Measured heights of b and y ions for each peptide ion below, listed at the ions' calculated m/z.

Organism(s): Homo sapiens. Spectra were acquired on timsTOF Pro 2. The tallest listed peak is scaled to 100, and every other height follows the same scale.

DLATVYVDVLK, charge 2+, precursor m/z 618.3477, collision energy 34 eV
229.118	72	b(2)+
300.155	46	b(3)+
359.265	26	y(3)+
474.292	52	y(4)+
573.361	48	y(5)+
736.424	46	y(6)+
835.492	48	y(7)+
936.540	56	y(8)+
1007.577	100	y(9)+

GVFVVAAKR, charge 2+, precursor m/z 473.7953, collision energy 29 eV
303.214	20	y(2)+
304.166	39	b(3)+
374.251	37	y(3)+
403.234	29	b(4)+
445.288	100	y(4)+
502.302	27	b(5)+
544.357	99	y(5)+
643.425	92	y(6)+
790.493	63	y(7)+

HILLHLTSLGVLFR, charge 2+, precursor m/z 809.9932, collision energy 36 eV
251.150	59	b(2)+
322.187	80	y(2)+
364.234	65	b(3)+
477.318	100	b(4)+
534.340	58	y(4)+
591.361	57	y(5)+
614.377	66	b(5)+
704.445	91	y(6)+
727.461	39	b(6)+
791.477	74	y(7)+
828.509	58	b(7)+
892.525	68	y(8)+
915.541	61	b(8)+
1005.609	69	y(9)+
1085.647	71	b(10)+
1142.668	73	y(10)+
1255.752	28	y(11)+
1368.836	42	y(12)+

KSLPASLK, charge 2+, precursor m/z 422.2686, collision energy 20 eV
260.197	76	y(2)+
347.229	45	y(3)+
418.266	85	y(4)+
515.319	59	y(5)+
584.340	50	b(6)+
628.403	100	y(6)+
697.424	61	b(7)+
715.435	89	y(7)+

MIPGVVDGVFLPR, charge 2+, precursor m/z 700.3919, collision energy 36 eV
272.172	43	y(2)+
532.324	82	y(4)+
688.414	75	y(6)+
803.441	65	y(7)+
902.509	100	y(8)+
1001.578	63	y(9)+
1058.599	80	y(10)+
1155.652	71	y(11)+

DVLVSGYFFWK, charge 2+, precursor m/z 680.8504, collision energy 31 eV
328.187	98	b(3)+
333.192	31	y(2)+
427.255	100	b(4)+
847.414	81	y(6)+
934.446	51	y(7)+
1033.514	37	y(8)+
1146.598	49	y(9)+

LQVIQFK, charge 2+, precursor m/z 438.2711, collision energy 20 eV
242.150	41	b(2)+
294.181	22	y(2)+
341.218	38	b(3)+
422.240	26	y(3)+
535.324	30	y(4)+
634.392	100	y(5)+
729.429	18	b(6)+
762.451	53	y(6)+

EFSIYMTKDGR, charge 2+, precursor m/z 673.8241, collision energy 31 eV
232.140	66	y(2)+
364.150	80	b(3)+
475.262	46	y(4)+
477.234	40	b(4)+
576.310	56	y(5)+
640.298	28	b(5)+
707.350	100	y(6)+
870.414	55	y(7)+
872.386	32	b(7)+
983.498	21	y(8)+
1070.530	38	y(9)+
1115.508	61	b(9)+

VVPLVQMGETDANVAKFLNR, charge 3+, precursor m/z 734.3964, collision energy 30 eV
339.208	47	y(5)++
409.281	10	b(4)+
508.349	29	b(5)+
516.801	31	y(9)++
549.314	30	y(4)+
574.315	34	y(10)++
624.838	27	y(11)++
636.408	34	b(6)+
677.409	19	y(5)+
689.360	38	y(12)++
717.870	27	y(13)++
748.446	39	y(6)+
767.448	25	b(7)+
783.391	55	y(14)++
847.420	100	y(15)++
896.954	29	y(16)++
953.496	22	y(17)++
953.512	52	b(9)+
1002.023	60	y(18)++
1147.622	22	y(10)+
1434.734	13	y(13)+

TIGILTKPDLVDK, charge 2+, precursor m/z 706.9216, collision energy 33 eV
272.160	35	b(3)+
361.208	36	y(3)+
474.292	53	y(4)+
498.329	37	b(5)+
589.319	24	y(5)+
599.376	24	b(6)+
686.372	37	y(6)+
814.467	33	y(7)+
915.515	100	y(8)+
939.551	8	b(9)+
1028.599	30	y(9)+
1052.635	44	b(10)+
1151.703	40	b(11)+
1198.704	17	y(11)+
1266.730	38	b(12)+

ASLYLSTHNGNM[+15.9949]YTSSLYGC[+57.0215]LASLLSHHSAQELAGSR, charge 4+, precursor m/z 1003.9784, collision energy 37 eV
390.210	4	y(4)+
435.224	37	b(4)+
437.227	36	b(8)++
548.308	33	b(5)+
635.340	47	b(6)+
640.311	8	y(12)++
653.298	55	b(12)++
696.853	51	y(13)++
734.830	76	b(13)++
736.388	53	b(7)+
760.395	41	y(7)+
785.354	73	b(14)++
796.911	5	y(15)++
828.870	42	b(15)++
831.432	34	y(8)+
832.429	74	y(16)++
872.386	57	b(16)++
873.446	39	b(8)+
888.971	61	y(17)++
928.928	42	b(17)++
968.987	46	y(18)++
987.489	30	b(9)+
997.497	96	y(19)++
1010.459	36	b(18)++
1079.029	91	y(20)++
1135.571	62	y(21)++
1158.554	51	b(11)+
1175.528	12	b(21)++
1179.087	65	y(22)++
1222.603	100	y(23)++
1254.562	47	b(23)++
1273.127	56	y(24)++
1279.614	50	y(12)+
1305.589	56	b(12)+
1354.658	74	y(25)++
1468.653	26	b(13)+
1570.730	44	y(29)++

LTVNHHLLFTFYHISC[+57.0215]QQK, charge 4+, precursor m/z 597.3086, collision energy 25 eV
532.253	61	y(8)++
563.261	78	y(4)+
565.309	26	b(5)+
650.293	86	y(5)+
656.311	69	y(10)++
729.845	75	y(11)++
743.896	100	b(12)++
763.377	80	y(6)+
786.387	89	y(12)++
812.425	29	b(13)++
992.499	36	b(16)++
1063.499	58	y(8)+
1210.567	75	y(9)+

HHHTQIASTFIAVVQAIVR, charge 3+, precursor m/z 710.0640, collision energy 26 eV
387.271	85	y(3)+
413.209	82	b(7)++
428.274	76	y(8)++
458.309	63	y(4)+
507.249	70	b(9)++
558.350	95	y(10)++
580.783	96	b(10)++
586.367	48	y(5)+
637.325	100	b(11)++
672.844	76	b(12)++
685.436	66	y(6)+
722.378	75	b(13)++
754.374	43	b(6)+
771.912	58	b(14)++
784.504	67	y(7)+
855.541	41	y(8)+
928.002	81	b(17)++
968.625	50	y(9)+
1013.491	42	b(9)+
1115.693	38	y(10)+
1160.560	50	b(10)+

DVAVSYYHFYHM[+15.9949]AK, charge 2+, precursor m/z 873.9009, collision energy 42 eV
286.140	54	b(3)+
365.185	54	y(3)+
385.208	44	b(4)+
472.240	100	b(5)+
502.244	99	y(4)+
635.304	36	b(6)+
665.308	47	y(5)+
798.367	46	b(7)+
812.376	40	y(6)+
935.426	41	b(8)+
949.435	52	y(7)+
1082.494	86	b(9)+
1112.498	31	y(8)+
1245.557	39	b(10)+
1275.562	78	y(9)+
1362.594	47	y(10)+